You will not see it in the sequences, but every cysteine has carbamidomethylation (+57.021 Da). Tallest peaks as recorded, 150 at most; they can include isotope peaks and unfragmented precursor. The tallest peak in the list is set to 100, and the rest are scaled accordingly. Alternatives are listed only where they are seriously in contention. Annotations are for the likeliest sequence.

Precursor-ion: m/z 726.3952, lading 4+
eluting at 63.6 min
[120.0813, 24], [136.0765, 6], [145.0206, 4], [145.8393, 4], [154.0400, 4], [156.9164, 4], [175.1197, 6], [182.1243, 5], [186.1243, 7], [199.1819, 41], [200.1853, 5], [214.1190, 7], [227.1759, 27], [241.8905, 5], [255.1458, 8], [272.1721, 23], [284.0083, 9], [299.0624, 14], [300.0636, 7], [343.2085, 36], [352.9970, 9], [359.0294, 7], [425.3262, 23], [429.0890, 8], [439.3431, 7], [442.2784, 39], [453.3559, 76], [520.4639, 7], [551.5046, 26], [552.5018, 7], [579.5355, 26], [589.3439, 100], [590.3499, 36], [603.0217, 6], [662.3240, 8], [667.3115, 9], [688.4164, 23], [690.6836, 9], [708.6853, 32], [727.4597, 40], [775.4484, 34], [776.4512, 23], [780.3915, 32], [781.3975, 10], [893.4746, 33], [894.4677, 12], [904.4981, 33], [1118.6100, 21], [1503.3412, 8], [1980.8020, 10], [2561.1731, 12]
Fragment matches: 175.1197 [y1+]; 272.1721 [y2+]; 343.2085 [y3+]; 442.2784 [y4+]; 589.3439 [y5+]; 688.4164 [y6+]; 775.4484 [y7+]; 904.4981 [y8+]; 1118.6100 [y10+]; 227.1759 [b2+]; 780.3915 [b6+]; 893.4746 [b7+]; 255.1458 [y2-NH3+]; 199.1819 [a2+]; 186.1243 [VN-CO internal]; 214.1190 [VN internal]; 120.0813 [imm(F)]; 136.0765 [imm(Y)]; 200.1853 [a2+ 13C]; 590.3499 [y5+ 13C]; 776.4512 [y7+ 13C]; 781.3975 [b6+ 13C]
Candidates:
  IIYFDQILVNVGNFFTLESVFVAPR with an M+1 precursor (good)
Modifications: none | Theoretical neutral mass: 2900.5477 Da | Intensity explained: 59% | Order not shown by the fragments: Y3-Q6, L8-F15, T16-L17

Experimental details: organism=Homo sapiens. Digestion of the proteins employed trypsin. The fragments were produced by HCD.